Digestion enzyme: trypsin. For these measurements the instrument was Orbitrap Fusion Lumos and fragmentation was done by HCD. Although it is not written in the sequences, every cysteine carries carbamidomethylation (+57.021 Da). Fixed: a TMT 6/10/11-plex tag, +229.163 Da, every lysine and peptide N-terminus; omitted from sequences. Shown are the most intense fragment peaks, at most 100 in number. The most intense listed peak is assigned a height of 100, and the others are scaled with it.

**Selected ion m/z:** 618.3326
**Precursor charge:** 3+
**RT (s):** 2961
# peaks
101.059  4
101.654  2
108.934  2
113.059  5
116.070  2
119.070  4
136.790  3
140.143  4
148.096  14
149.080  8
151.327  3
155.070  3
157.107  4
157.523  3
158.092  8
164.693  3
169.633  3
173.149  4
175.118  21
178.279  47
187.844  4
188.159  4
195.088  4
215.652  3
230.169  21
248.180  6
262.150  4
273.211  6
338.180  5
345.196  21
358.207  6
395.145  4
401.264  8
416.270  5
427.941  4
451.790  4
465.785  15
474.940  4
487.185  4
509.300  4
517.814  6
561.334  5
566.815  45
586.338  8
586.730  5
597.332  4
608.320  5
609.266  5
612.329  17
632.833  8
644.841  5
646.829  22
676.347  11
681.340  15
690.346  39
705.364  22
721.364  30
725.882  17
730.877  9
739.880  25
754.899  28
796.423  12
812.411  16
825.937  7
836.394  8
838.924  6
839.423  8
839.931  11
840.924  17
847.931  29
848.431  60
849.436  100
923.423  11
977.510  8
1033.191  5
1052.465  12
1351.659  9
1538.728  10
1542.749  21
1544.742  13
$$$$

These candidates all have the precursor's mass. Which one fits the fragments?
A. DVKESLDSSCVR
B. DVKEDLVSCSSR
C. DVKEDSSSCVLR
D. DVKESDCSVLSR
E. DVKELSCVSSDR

Answer D: DVKESDCSVLSR. Matched ions (b and y): 11 for A, 11 for B, 11 for C, 19 for D and 9 for E.

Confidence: firm, 99%
Annotation: y(1)-H2O at 157.107, y(1)-NH3 at 158.092, y(1) at 175.118, intact tag at 230.169, y(2) at 262.150, b(1) at 345.196, y(3)-NH3 at 358.207, b(3) 2+ at 401.264, a(2) at 416.270, b(4) 2+ at 465.785, b(5) 2+ at 509.300, y(5) at 561.334, b(6) 2+ at 566.815, prec-H2O 3+ at 612.329, b(7) 2+ at 646.829, b(8)-H2O 2+ at 681.340, b(8) 2+ at 690.346, y(10) 2+ at 705.364, y(6) at 721.364, b(9)-H2O 2+ at 730.877, b(9) 2+ at 739.880, y(11) 2+ at 754.899, b(10) 2+ at 796.423, y(7) at 836.394, b(11) 2+ at 839.931, y(8) at 923.423, y(9) at 1052.465